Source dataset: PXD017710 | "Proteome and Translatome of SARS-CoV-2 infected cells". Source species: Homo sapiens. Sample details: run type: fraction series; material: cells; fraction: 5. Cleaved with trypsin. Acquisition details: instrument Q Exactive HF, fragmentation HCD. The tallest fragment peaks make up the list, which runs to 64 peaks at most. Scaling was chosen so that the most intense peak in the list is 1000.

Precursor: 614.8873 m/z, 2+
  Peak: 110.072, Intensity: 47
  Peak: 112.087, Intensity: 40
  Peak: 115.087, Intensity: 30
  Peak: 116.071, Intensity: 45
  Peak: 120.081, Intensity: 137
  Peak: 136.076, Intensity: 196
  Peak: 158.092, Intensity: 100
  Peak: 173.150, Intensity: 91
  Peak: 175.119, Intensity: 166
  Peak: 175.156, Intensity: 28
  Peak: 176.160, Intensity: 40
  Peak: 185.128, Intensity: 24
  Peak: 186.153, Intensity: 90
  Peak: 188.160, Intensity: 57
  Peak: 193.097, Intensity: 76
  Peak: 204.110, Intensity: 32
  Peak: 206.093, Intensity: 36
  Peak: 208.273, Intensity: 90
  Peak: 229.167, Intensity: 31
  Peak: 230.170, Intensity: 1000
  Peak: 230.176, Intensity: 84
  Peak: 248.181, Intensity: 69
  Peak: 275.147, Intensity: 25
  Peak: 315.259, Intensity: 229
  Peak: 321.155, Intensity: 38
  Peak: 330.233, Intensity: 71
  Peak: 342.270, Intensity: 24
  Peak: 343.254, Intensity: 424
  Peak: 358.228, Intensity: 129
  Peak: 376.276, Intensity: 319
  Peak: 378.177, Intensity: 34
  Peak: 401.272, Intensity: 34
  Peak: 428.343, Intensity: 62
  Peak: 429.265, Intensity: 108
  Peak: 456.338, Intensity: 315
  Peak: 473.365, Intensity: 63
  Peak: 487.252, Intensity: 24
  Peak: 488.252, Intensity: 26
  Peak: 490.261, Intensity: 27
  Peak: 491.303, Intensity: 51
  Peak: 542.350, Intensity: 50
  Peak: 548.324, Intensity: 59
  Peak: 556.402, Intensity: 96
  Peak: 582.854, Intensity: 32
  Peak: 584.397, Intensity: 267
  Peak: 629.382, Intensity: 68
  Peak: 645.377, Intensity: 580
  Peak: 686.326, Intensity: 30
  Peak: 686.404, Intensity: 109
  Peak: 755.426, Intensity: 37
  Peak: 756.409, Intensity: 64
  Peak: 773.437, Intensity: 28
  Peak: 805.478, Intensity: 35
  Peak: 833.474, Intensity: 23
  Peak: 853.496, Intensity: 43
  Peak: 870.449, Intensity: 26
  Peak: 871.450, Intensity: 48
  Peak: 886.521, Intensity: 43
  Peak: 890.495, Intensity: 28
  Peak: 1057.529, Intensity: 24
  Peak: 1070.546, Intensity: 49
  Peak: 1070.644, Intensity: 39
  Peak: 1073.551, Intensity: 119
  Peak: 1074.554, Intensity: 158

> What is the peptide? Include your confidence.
{"(tmt)-LLQPGDK(tmt)": "99%"}

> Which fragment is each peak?
230.170 -> intact tag; 645.377 -> y4; 343.254 -> b1; 376.276 -> y1; 456.338 -> b2; 584.397 -> b3; 315.259 -> a1; 556.402 -> a3; 756.409 -> y5-NH3; 428.343 -> a2; 548.324 -> y3; 491.303 -> y2; 886.521 -> y6; 853.496 -> b6; 755.426 -> y5-H2O; 773.437 -> y5

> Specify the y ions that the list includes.
y1, y2, y3, y4, y5 and y6.

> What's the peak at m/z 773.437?
m/z 773.437 = y5; the last 5 residues (QPGDK), charge 1+.

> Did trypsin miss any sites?
Zero.